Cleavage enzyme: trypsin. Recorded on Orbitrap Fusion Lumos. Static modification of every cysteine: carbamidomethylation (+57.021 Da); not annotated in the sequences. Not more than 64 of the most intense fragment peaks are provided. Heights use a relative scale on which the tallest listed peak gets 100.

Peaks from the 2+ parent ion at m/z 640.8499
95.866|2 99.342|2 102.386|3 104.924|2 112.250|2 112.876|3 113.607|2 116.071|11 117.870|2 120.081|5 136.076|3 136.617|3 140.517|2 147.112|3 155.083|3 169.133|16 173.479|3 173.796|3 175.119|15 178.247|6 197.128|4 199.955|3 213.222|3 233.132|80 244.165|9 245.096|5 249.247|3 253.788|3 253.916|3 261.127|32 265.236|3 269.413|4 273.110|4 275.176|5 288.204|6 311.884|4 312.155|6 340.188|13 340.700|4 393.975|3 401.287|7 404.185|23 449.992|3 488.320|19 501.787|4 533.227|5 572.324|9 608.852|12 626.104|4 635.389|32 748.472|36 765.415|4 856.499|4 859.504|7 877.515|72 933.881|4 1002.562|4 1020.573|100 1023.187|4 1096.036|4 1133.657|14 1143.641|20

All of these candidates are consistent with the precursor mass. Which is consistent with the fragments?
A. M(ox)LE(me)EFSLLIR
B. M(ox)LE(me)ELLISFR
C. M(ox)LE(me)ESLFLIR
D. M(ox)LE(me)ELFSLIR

M(ox)LE(me)ELFSLIR, listed as D.

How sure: 0.90
Fragment annotation:
- y_1 +R, 175.119
- y_2 +I, 288.204
- y_3 +L, 401.287
- y_4 +S, 488.320
- y_5 +F, 635.389
- y_6 +L, 748.472
- y_7 +E, 877.515
- y_8 +E(me), 1020.573
- y_9 +L, 1133.657
- b_2 +M(ox)L, 261.127
- b_3 +E(me), 404.185
- b_4 +E, 533.227
- y_7-H2O, 859.504
- y_8-H2O, 1002.562
- y_8-H2O++, 501.787
- b_2-CH4SO, 197.128
- b_3-CH4SO, 340.188
- a_2, 233.132
- prec-CH4SO++, 608.852
- E(me)E internal, 273.110
- imm. F, 120.081